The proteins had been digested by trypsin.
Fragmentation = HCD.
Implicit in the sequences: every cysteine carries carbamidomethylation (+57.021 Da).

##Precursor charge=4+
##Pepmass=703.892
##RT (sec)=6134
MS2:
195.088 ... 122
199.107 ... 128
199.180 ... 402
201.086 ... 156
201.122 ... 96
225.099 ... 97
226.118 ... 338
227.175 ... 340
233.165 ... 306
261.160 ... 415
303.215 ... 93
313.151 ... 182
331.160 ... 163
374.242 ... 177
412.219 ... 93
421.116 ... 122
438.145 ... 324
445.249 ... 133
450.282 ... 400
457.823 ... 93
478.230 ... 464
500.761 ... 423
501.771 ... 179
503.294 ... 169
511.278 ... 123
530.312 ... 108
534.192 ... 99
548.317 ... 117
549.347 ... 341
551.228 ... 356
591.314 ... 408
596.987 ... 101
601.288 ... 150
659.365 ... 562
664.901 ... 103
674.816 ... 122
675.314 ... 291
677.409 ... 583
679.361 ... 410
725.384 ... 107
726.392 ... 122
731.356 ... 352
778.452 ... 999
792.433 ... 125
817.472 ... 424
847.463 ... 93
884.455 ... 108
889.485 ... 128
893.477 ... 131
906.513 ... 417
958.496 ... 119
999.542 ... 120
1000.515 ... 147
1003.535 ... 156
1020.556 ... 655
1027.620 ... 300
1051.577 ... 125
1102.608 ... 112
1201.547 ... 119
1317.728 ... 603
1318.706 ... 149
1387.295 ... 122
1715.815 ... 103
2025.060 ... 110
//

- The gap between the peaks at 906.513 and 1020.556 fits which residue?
  A gap of 114.043 fits asparagine (N), residue mass 114.043.

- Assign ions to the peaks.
  y2 +KR = 303.215 | y3 +F = 450.282 | y4 +V = 549.347 | y5 +Q = 677.409 | y6 +T = 778.452 | y7 +Q = 906.513 | y8 +N = 1020.556 | y11 +PTV = 1317.728 | y11++ = 659.365 | y15++ = 893.477 | b3 +SDK = 331.160 | b4 +F = 478.230 | b5 +L = 591.314 | b7 +II = 817.472 | b9 +PL = 1027.620 | b15++ = 847.463 | y7-NH3 = 889.485 | y7-NH3++ = 445.249 | y8-NH3 = 1003.535 | y8-H2O++ = 501.771 | y9-NH3 = 1102.608 | y15-H2O++ = 884.455 | b3-H2O = 313.151 | int(PT) = 199.107 | int(LI-CO) = 199.180 | int(SL) = 201.122 | int(HS) = 225.099 | int(LI) = 227.175 | int(FL-CO) = 233.165 | int(FL) = 261.160 | int(FLI) = 374.242 | int(PTVN) = 412.219 | int(QVFK) = 503.294 | int(PLHSL) = 548.317 | int(PLHSLM) = 679.361

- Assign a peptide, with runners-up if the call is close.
  SDKFLIIPLHSLMPTVNQTQVFKR [99%]

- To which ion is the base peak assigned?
  Identity of m/z 778.452: y6 - the last 6 residues (TQVFKR), charge 1+.

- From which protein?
  ATP-dependent DNA/RNA helicase DHX36 (DHX36, Q9H2U1), residues 516 to 539.